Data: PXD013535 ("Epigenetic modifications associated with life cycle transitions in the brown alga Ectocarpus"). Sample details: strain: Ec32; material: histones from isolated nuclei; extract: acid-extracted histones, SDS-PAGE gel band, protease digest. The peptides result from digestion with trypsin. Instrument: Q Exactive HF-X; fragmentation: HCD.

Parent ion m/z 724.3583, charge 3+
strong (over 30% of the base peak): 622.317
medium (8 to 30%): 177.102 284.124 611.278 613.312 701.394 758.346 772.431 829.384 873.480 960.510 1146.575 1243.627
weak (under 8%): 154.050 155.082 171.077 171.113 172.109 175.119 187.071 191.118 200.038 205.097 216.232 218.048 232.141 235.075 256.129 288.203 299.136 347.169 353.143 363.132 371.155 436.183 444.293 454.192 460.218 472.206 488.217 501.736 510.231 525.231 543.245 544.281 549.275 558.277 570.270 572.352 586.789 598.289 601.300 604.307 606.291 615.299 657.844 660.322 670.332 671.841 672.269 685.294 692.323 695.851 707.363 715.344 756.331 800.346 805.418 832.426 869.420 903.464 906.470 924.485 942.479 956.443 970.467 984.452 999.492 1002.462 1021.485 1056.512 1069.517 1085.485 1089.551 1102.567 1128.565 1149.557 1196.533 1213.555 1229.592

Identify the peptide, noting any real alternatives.
1) FKEQHSASSLGGIAFTYDGR [99%]

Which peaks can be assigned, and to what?
- 175.119: y1
- 232.141: y2
- 347.169: y3
- 501.736: b9 2+
- 510.231: y4
- 549.275: b10-H2O 2+
- 558.277: b10 2+
- 586.789: b11 2+
- 606.291: b12-H2O 2+
- 611.278: y5
- 615.299: b12 2+
- 670.332: b5
- 671.841: b13 2+
- 707.363: b14 2+
- 758.346: y6
- 829.384: y7
- 970.467: b18 2+
- 984.452: b9-H2O
- 999.492: y9
- 1002.462: b9
- 1056.512: y10
- 1229.592: b12
Likely also present: SM(ox)QDTLADM(ox)FTR [z=2] - b2 235.075, b3 363.132, y4 570.270, y5 685.294, y6 756.331, y7 869.420, y10 1213.555